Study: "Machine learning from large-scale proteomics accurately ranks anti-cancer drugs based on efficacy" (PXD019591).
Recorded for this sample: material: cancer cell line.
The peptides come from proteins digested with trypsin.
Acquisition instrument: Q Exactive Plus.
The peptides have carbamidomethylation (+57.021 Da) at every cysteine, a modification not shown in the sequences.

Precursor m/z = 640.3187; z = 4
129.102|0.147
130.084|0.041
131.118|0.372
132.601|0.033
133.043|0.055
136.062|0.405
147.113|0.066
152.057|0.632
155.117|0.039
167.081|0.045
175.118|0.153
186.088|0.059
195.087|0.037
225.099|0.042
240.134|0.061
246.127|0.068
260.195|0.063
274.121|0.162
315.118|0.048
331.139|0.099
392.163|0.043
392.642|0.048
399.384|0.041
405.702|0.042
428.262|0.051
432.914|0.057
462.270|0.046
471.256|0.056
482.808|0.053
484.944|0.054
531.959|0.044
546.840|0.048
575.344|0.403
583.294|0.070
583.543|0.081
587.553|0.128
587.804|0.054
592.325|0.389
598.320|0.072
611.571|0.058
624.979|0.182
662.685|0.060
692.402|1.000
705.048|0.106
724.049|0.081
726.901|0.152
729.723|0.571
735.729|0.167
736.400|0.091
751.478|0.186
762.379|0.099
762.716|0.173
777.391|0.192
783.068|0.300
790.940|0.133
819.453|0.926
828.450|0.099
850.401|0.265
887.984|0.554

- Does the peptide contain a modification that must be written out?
  Yes: phosphorylation on S10.

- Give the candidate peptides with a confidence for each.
  LCGQNLHGQS[Phospho]PHGQGRPLLPVGR
Confidence: firm, 99%

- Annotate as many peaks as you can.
  133.04 is C(cam) immonium | 175.12 is y1 | 186.09 is internal GQ | 195.09 is internal HG | 246.13 is a2 | 274.12 is b2 | 331.14 is b3 | 428.26 is y4 | 482.81 is y9^2 | 546.84 is y10^2 | 575.34 is y11^2 | 624.98 is y17^3 | 662.69 is y18^3 | 692.40 is y13^2 | 726.90 is y14-H3PO4^2 | 751.48 is y7 | 762.38 is y21^3 | 762.72 is y21^3 M+1 | 790.94 is y15-H3PO4^2 | 819.45 is y16-H3PO4^2 | 887.98 is y17-H3PO4^2

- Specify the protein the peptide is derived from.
  Protein CBFA2T2 (CBFA2T2, O43439), residues 542 to 564.